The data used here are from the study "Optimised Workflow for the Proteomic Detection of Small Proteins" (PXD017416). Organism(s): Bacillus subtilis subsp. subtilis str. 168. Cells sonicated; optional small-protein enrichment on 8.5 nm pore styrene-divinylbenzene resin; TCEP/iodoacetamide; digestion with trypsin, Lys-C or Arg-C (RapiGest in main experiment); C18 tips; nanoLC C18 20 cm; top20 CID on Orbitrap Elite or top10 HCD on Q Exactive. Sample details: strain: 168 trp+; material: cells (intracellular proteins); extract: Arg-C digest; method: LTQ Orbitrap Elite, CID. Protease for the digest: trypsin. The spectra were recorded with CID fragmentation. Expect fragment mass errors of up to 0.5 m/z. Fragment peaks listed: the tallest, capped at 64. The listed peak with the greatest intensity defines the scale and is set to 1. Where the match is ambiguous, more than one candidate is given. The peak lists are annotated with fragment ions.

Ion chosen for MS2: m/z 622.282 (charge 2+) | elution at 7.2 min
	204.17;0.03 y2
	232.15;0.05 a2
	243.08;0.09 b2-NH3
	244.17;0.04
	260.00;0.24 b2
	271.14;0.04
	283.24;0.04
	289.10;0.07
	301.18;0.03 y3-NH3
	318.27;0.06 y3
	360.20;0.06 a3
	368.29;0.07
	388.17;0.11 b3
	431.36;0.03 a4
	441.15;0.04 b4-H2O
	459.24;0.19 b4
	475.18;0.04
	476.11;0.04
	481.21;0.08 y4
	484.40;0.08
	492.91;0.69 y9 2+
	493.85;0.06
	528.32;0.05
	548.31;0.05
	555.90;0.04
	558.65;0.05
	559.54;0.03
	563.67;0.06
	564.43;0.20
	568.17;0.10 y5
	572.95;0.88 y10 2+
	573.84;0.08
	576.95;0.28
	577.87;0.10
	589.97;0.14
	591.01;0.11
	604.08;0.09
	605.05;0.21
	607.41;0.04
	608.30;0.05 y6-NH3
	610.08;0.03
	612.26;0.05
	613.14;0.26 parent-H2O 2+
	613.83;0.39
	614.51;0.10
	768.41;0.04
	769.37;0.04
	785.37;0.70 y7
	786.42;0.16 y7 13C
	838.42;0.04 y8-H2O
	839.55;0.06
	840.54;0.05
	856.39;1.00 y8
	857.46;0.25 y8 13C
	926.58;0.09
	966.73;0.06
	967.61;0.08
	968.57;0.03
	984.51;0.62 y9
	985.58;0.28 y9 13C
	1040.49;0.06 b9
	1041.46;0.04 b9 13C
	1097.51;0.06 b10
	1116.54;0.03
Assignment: VC(+57.02)KAC(+57.02)GSYNGK (confident, 99%)
Modified residues: carbamidomethylation on C2 and carbamidomethylation on C5
Elemental formula: C50H82N16O17S2
Theoretical neutral mass: 1242.5485 Da
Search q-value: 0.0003
Neutral mass: 1242.549 Da